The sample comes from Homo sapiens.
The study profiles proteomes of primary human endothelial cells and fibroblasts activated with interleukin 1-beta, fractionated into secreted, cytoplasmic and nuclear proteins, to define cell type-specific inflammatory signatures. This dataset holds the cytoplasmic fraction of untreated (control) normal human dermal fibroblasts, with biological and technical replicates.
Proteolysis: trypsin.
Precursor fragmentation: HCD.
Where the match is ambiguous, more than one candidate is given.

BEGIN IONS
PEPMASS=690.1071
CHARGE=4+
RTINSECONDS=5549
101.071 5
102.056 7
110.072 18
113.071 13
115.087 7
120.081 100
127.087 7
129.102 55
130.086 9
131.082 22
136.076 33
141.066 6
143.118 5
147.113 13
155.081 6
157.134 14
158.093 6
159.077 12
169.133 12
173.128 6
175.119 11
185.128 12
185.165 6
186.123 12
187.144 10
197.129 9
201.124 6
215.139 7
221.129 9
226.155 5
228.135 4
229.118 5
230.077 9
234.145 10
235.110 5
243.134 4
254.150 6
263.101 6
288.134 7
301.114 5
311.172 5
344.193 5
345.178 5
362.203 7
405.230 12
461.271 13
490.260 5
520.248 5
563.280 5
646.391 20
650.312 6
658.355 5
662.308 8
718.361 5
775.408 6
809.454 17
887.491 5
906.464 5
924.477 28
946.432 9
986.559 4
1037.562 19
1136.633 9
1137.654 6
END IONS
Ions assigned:
* 147.113 = y1 +K
* 234.145 = y2 +S
* 362.203 = y3 +Q
* 461.271 = y4 +V
* 197.129 = y5+++ +K
* 646.391 = y6 +G
* 809.454 = y7 +Y
* 405.230 = y7++
* 924.477 = y8 +D
* 1037.562 = y9 +I
* 1136.633 = y10 +V
* 159.077 = b2 +GT
* 129.102 = y1-H2O
* 130.086 = y1-NH3
* 344.193 = y3-H2O
* 345.178 = y3-NH3
* 906.464 = y8-H2O
* 141.066 = b2-H2O
* 288.134 = b3-H2O
* 946.432 = b9-H2O
* 131.082 = a2
* 127.087 = internal GP-CO
* 155.081 = internal GP
* 186.123 = internal GK
* 201.124 = internal ID-CO
* 228.135 = internal VQ
* 229.118 = internal ID
* 230.077 = internal DN
* 235.110 = internal FD-CO
* 254.150 = internal GPV
* 263.101 = internal FD
* 301.114 = internal DNA
* 101.071 = imm(Q)
* 102.056 = imm(E)
* 120.081 = imm(F)
* 136.076 = imm(Y)
Top candidate: GTFDNAETKKEFGPVVIDYGKVQSK [good]
Error: -1.0 ppm; Explained intensity: 71%; Order not shown by the fragments: G1-T2, F3-V15